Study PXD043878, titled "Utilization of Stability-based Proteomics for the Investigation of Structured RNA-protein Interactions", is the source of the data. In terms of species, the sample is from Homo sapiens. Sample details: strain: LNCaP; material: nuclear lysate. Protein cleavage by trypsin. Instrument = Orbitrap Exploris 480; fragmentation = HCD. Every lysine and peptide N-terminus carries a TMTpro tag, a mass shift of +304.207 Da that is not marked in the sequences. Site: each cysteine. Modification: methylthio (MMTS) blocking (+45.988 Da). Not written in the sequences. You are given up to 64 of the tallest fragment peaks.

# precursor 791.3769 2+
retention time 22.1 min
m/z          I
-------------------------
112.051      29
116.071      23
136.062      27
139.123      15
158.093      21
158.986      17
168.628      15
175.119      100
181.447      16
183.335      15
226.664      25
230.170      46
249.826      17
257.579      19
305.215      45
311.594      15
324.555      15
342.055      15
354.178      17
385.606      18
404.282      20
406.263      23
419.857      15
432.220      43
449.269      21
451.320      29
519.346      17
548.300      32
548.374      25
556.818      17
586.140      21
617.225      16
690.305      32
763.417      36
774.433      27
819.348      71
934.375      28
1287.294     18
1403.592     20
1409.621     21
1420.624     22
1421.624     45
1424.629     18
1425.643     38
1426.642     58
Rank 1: TLEDEEEQER
ID confidence: 99%
Molecular formula: C58[13C]7H105N15[15N]2O28
Monoisotopic mass: 1580.7491 Da
From protein: Ladinin-1 (LAD1, O00515)
Measured neutral mass: 1580.739 Da
Residues whose order the peaks leave open: Q8-E9
Ions assigned: 158.09 -> y1-NH3, 175.12 -> y1, 305.22 -> tag ion, 406.26 -> b1, 432.22 -> y3, 519.35 -> b2, 690.31 -> y5, 763.42 -> b4, 819.35 -> y6, 934.38 -> y7